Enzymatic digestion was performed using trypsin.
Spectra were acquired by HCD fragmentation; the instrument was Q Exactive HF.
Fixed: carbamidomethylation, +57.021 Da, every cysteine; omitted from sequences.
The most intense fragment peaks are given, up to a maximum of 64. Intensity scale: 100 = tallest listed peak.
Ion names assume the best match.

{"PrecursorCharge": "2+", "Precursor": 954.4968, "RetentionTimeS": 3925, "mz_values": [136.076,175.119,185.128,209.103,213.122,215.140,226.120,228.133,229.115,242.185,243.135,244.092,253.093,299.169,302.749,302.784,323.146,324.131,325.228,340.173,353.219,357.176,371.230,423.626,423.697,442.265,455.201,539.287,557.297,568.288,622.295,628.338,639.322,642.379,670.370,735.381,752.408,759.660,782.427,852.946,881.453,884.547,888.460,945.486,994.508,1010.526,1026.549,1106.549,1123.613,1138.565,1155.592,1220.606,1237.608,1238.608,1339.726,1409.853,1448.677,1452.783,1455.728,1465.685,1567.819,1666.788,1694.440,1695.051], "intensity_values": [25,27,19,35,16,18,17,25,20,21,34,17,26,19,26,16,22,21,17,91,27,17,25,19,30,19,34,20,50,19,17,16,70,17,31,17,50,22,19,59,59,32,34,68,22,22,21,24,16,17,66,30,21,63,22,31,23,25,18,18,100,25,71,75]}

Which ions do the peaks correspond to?
1238.608 is y11, 1666.788 is y15, 242.185 is b2, 371.230 is b3, 442.265 is b4, 557.297 is b5, 670.370 is b6, 1026.549 is b9, 1155.592 is b10, 1339.726 is b12, 1452.783 is b13, 1567.819 is b14, 852.946 is b15++, 888.460 is b16++, 323.146 is y3-H2O, 324.131 is y3-NH3, 622.295 is y6-H2O, 735.381 is y7-H2O, 1106.549 is y10-H2O, 1220.606 is y11-H2O, 1448.677 is y13-H2O, 353.219 is b3-H2O, 539.287 is b5-H2O, 1138.565 is b10-NH3, 642.379 is a6, 945.486 is precursor-H2O++, 185.128 is int(IA), 209.103 is int(HA), 215.140 is int(LE-CO), 228.133 is int(IN), 243.135 is int(LE), 244.092 is int(NE), 253.093 is int(DH), 357.176 is int(INE)

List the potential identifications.
KLEADINELEIALDHAN
Confidence in the match: 0.90
Close rivals: none found

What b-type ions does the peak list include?
b2, b3, b4, b5, b6, b9, b10, b12, b13, b14, b15 and b16.

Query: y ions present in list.
y11 and y15.